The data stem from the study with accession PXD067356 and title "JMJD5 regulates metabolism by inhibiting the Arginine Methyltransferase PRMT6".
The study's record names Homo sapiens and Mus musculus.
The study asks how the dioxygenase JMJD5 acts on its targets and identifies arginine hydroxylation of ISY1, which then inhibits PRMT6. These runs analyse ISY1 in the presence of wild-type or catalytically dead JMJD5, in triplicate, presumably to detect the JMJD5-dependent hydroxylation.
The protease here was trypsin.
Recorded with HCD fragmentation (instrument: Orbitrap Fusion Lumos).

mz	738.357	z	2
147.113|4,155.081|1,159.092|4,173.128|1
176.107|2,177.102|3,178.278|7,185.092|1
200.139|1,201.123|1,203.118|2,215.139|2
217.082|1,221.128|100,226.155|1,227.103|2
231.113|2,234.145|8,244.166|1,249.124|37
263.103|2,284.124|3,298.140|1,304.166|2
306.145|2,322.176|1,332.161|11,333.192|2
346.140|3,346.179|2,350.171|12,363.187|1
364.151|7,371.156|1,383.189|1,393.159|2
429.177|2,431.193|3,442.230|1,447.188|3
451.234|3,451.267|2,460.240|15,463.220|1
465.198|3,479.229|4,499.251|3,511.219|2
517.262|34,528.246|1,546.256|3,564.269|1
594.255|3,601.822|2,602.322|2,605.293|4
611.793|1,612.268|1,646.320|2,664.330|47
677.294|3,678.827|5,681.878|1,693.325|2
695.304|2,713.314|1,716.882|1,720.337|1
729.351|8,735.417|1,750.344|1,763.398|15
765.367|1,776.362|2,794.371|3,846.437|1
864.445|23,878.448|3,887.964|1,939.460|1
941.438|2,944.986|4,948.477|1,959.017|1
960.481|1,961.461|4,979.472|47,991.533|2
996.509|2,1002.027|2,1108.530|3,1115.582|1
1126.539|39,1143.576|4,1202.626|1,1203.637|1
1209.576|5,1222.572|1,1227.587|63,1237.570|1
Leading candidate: TFTFDTVFGPESK, confident, 99%
PTMs: none
Elemental formula: C69H98N14O22
Theoretical neutral mass: 1474.6980 Da
Intensity explained: 85%
Cleavages seen: 11 of 12
Order not shown by the fragments: T1-F2
Matched peaks: y(1) at 147.11, int GP at 155.08, int TV-CO at 173.13, int TV at 201.12, int DT at 217.08, a(2) at 221.13, int PE at 227.10, b(2)-H2O at 231.11, y(2) at 234.15, b(2) at 249.12, int FD at 263.10, int GPE at 284.12, int VFG at 304.17, a(3) at 322.18, b(3)-H2O at 332.16, int TFD-H2O at 346.14, b(3) at 350.17, y(3) at 363.19, int TFD at 364.15, int GPES at 371.16, int FGPE at 431.19, y(4)-H2O at 442.23, y(4) at 460.24, int FDTV at 463.22, int TFDT at 465.20, b(4)-H2O at 479.23, y(5)-H2O at 499.25, int FTFD at 511.22, y(5) at 517.26, b(5)-H2O at 594.26, y(11)-H2O^2 at 605.29, b(5) at 612.27, y(6)-H2O at 646.32, y(6) at 664.33, y(12)-H2O^2 at 678.83, b(6)-H2O at 695.30, b(6) at 713.31, precursor-H2O^2 at 729.35, y(7) at 763.40, b(7)-H2O at 794.37, y(8)-H2O at 846.44, y(8) at 864.45, b(8)-H2O at 941.44, y(9)-H2O at 961.46, y(9) at 979.47, y(10)-H2O at 1108.53, y(10) at 1126.54, y(11)-H2O at 1209.58, y(11) at 1227.59